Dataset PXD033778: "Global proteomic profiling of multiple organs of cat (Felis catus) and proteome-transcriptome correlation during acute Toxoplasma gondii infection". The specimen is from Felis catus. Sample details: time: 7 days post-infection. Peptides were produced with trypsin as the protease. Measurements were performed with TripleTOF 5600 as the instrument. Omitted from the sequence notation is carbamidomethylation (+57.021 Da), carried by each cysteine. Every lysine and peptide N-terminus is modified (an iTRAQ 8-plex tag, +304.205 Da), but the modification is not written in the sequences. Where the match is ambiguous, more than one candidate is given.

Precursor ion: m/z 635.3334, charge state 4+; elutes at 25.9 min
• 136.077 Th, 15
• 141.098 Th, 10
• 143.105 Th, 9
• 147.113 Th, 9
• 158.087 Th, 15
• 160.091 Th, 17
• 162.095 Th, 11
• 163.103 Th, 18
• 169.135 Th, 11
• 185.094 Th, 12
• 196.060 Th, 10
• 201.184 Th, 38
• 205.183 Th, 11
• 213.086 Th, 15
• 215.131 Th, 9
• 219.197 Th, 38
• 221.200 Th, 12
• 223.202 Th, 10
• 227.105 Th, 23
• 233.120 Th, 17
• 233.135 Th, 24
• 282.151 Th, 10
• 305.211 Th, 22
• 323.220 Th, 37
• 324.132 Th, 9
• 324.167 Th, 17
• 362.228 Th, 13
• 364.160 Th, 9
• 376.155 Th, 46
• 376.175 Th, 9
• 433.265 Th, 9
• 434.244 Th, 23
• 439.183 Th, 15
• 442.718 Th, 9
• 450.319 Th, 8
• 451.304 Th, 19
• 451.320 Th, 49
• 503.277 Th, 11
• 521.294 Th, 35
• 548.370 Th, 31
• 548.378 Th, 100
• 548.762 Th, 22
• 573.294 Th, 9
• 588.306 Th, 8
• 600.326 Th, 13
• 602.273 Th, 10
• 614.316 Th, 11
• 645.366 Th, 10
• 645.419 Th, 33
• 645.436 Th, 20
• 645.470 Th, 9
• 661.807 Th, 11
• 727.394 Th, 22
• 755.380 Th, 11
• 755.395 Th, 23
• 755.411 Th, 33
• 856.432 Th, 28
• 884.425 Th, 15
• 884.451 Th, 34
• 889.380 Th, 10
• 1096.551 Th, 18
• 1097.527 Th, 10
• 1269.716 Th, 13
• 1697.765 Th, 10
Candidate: ESPHEPDPEPYDPVPPK (99%)
Modified residues: only the fixed ones
Elemental formula: C101[13C]14H172N26[15N]2O36
Monoisotopic mass: 2537.2899 Da
Precursor mass error: +5.7 ppm
Cleavages seen: 9 of 16
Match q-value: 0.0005
Taxon: Felis catus
Order not fixed by the main ion series: E1-S2, P3-H4, P6-D7, P8-E9, P10-D12, P13-V14
Interpreted peaks: 451.320 (y1), 548.370 (y2), 645.419 (y3), 323.220 (y3++), 521.294 (b2), 755.395 (b4), 884.451 (b5), 442.718 (b5++), 548.762 (b7++), 661.807 (b9++), 1697.765 (b12), 503.277 (b2-H2O), 600.326 (b3-H2O), 364.160 (internal-PHE), 439.183 (internal-EPDP), 136.077 (immonium Y), 305.211 (intact tag)